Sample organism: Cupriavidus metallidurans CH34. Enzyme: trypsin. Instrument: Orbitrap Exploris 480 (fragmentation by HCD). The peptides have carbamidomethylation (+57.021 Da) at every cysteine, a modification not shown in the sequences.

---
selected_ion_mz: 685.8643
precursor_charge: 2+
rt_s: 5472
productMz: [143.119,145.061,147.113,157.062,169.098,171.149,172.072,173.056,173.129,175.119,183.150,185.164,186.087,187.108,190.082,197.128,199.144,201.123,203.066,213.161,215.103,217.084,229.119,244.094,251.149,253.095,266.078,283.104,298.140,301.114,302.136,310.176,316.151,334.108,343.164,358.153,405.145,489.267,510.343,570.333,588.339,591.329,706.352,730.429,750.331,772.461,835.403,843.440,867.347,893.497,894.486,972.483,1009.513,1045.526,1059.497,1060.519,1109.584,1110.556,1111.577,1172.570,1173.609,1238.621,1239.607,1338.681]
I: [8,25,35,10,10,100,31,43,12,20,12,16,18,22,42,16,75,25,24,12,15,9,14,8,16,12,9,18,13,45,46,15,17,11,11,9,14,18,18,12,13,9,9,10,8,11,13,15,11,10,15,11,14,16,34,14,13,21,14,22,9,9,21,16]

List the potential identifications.
VVLSESADFLYK (prob. 0.99)

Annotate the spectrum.
y1 (147.113), a2 (171.149), b2 (199.144), y2 (310.176), y4 (570.333), y7 (843.440), y8 (972.483), y9 (1059.497), y10 (1172.570)

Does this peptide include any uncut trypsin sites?
Missed cleavages: none.

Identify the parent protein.
dTDP-4-dehydrorhamnose 3,5-epimerase (rfbC, Q1LJS1), residues 123 to 134.

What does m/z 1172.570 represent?
That peak, m/z 1172.570, is y10: the last 10 residues (LSESADFLYK), charge 1+.